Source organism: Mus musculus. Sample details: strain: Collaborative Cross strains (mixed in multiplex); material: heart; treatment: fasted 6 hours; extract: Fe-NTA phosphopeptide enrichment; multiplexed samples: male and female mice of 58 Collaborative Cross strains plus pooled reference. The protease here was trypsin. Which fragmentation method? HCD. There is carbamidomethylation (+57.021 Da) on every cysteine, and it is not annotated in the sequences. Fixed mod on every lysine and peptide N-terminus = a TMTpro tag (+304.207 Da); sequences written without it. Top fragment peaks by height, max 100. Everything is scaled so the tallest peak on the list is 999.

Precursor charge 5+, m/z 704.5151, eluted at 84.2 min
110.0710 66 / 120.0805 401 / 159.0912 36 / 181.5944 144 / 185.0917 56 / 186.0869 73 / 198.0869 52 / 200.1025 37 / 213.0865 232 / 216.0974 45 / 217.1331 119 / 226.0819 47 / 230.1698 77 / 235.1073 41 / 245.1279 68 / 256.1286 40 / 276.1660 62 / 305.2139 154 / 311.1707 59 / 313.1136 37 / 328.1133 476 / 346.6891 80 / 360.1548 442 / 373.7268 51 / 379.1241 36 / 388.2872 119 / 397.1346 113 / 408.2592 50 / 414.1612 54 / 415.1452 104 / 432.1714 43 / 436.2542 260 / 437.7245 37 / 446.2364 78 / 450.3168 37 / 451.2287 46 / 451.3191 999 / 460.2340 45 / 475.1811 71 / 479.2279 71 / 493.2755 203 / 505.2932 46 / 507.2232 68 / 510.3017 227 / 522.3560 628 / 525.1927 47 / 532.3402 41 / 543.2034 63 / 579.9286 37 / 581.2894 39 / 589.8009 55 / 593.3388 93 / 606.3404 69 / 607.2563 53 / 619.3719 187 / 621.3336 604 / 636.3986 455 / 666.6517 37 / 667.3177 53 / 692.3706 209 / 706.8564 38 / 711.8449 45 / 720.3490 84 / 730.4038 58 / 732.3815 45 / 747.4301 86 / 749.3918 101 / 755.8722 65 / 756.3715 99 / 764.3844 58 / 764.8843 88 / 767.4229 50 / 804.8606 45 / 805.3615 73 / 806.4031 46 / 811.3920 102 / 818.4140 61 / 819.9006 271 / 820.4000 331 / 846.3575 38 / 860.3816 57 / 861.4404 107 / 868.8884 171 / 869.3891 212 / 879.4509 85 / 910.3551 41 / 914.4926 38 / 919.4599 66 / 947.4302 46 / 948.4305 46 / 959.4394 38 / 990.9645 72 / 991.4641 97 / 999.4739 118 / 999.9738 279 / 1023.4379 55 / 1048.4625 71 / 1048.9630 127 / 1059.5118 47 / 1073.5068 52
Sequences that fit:
1) MGQAGS(ph)TIS(ph)NSHAQPFDFPDDSQNAK (confidence 0.40)
2) MGQAGS(ph)TISNS(ph)HAQPFDFPDDSQNAK (confidence 0.40)
3) MGQAGST(ph)ISNS(ph)HAQPFDFPDDSQNAK (confidence 0.05)
4) MGQAGST(ph)IS(ph)NSHAQPFDFPDDSQNAK (confidence 0.05)
Organism: Mus musculus; Neutral mass: 3517.539 Da
Identified fragments (best match): 451.3191: y1, 522.3560: y2, 621.3336: b3, 328.1133: int. PDD, 636.3986: y3, 360.1548: int. PFD, 120.0805: imm. F, 436.2542: b1, 213.0865: int. PD, 869.3891: b14-H3PO4 2+ isotope, 692.3706: b4, 493.2755: b2, 619.3719: y3-NH3, 868.8884: b14-H3PO4 2+, 305.2139: tag ion, 1048.9630: b17-H3PO4 2+ isotope, 217.1331: int. PF-CO, 415.1452: int. PDDS, 749.3918: b5, 593.3388: a3, 747.4301: y4-NH3, 186.0869: int. GQ, 805.3615: b13-H3PO4 2+ isotope, 475.1811: int. DFPD, 1048.4625: b17-H3PO4 2+, 245.1279: int. PF, 507.2232: int. PFDF, 110.0710: imm. H, 919.4599: b7-H3PO4, 543.2034: int. PDDSQ, 818.4140: b6-H3PO4, 185.0917: int. PD-CO, 589.8009: y8 2+, 198.0869: int. SQ-H2O, 408.2592: a1, 711.8449: y10-H2O 2+, 804.8606: b13-H3PO4 2+, 216.0974: int. SQ, 581.2894: y8-NH3 2+, 200.1025: int. QA